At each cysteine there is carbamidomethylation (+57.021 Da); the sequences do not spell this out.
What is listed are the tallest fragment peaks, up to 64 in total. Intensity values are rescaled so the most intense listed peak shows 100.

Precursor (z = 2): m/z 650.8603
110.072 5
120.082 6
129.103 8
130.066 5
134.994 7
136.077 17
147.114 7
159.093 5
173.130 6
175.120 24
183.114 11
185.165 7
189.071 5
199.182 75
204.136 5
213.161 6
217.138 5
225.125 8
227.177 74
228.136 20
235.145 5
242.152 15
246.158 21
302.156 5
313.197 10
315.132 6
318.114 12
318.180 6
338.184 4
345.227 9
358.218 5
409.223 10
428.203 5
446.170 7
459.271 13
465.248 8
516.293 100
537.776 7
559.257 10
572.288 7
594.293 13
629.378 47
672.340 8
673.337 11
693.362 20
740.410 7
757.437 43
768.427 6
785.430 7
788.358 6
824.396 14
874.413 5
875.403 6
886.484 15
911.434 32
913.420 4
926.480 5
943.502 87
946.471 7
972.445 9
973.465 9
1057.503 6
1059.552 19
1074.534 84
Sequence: LLMGEQLGNVAR
Match confidence: 99%
Lower-ranked matches: none in contention
Modifications: none; Formula: C55H97N17O17S; Precursor mass error: +7.0 ppm; Matched intensity: 65%; Protein match: Protein FAM3B (FAM3B, P58499); Species: Homo sapiens; Observed mass: 1299.706 Da
Peak assignments:
110.072 5 unassigned
120.082 6 unassigned
129.103 8 unassigned
130.066 5 unassigned
134.994 7 unassigned
136.077 17 unassigned
147.114 7 unassigned
159.093 5 unassigned
173.130 6 unassigned
175.120 24 y1
183.114 11 unassigned
185.165 7 unassigned
189.071 5 internal MG
199.182 75 a2
204.136 5 unassigned
213.161 6 unassigned
217.138 5 unassigned
225.125 8 unassigned
227.177 74 b2
228.136 20 unassigned
235.145 5 unassigned
242.152 15 internal QL
246.158 21 y2
302.156 5 internal LMG
313.197 10 unassigned
315.132 6 internal GEQ
318.114 12 internal MGE
318.180 6 unassigned
338.184 4 unassigned
345.227 9 y3
358.218 5 b3
409.223 10 unassigned
428.203 5 unassigned
446.170 7 internal MGEQ
459.271 13 y4
465.248 8 unassigned
516.293 100 y5
537.776 7 y10^2+
559.257 10 unassigned
572.288 7 unassigned
594.293 13 unassigned
629.378 47 y6
672.340 8 b6
673.337 11 unassigned
693.362 20 unassigned
740.410 7 y7-NH3
757.437 43 y7
768.427 6 unassigned
785.430 7 b7
788.358 6 unassigned
824.396 14 unassigned
874.413 5 unassigned
875.403 6 unassigned
886.484 15 y8
911.434 32 unassigned
913.420 4 unassigned
926.480 5 y9-NH3
943.502 87 y9
946.471 7 unassigned
972.445 9 unassigned
973.465 9 unassigned
1057.503 6 unassigned
1059.552 19 unassigned
1074.534 84 y10

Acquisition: Species of origin: Homo sapiens. Which fragmentation method? HCD.